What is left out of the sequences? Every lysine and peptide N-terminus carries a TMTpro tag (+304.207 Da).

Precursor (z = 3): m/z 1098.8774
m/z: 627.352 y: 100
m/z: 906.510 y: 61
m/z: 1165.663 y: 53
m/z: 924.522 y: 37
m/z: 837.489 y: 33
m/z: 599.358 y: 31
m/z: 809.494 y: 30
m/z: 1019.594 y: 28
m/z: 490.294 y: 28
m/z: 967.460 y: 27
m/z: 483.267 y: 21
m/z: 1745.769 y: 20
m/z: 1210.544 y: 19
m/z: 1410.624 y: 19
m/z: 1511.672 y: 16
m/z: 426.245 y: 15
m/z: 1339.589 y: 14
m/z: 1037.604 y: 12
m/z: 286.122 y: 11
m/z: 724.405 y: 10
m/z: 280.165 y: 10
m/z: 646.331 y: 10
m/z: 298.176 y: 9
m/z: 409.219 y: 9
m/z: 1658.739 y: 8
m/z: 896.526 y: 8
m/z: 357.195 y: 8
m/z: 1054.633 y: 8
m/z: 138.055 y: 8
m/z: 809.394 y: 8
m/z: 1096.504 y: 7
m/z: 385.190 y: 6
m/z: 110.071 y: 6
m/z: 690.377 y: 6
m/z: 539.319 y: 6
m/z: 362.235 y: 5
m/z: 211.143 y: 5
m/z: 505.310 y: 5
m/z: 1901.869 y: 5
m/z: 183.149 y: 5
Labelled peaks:
- y4, 426.245
- y5 +G, 483.267
- y6 +Y, 646.331
- y7 +Y, 809.394
- y9 +GT, 967.460
- y10 +E, 1096.504
- y11 +N, 1210.544
- y12 +E, 1339.589
- y13 +A, 1410.624
- y14 +T, 1511.672
- y15 +F, 1658.739
- y16 +S, 1745.769
- y18 +GV, 1901.869
- b1 +G, 362.235
- b2 +Q, 490.294
- b3 +H, 627.352
- b4 +P, 724.405
- b5 +L, 837.489
- b6 +S, 924.522
- b7 +I, 1037.604
- b8 +Q, 1165.663
- y4-NH3, 409.219
- b6-H2O, 906.510
- b7-H2O, 1019.594
- a3, 599.358
- a5, 809.494
- a6, 896.526
- PL-CO internal, 183.149
- PL internal, 211.143
- PLS-H2O internal, 280.165
- PMG internal, 286.122
- PLS internal, 298.176
- PMGV internal, 385.190
- PLSIQ internal, 539.319
- H immonium, 110.071
Best match: GQHPLSIQPMGVSFTAENEGTYYGPPGR (confidence 99%)
Molecular formula: C140[13C]7H221N37[15N]2O45S
Calculated monoisotopic mass: 3293.6100 Da
Mass error: +0.1 ppm
Matched intensity: 95%
Protein match: Ceruloplasmin (Cp, Q61147)
Residues: 468-495
Species: Mus musculus
Measured neutral mass: 3293.610 Da
Stretches of unproven order: P9-M10, G11-V12, G20-T21, P25-R28

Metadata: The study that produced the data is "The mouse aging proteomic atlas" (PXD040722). The origin of the sample is Mus musculus. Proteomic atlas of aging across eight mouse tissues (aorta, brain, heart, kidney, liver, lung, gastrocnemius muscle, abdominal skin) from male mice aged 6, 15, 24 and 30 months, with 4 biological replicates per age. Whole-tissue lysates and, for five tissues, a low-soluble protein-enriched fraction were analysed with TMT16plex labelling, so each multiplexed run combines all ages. Experimental condition: strain: C57BL/6J; genotype: wild type; mixed in run: ages 6, 15, 24 and 30 months. The protease here was trypsin. Spectrometer: Orbitrap Fusion Lumos.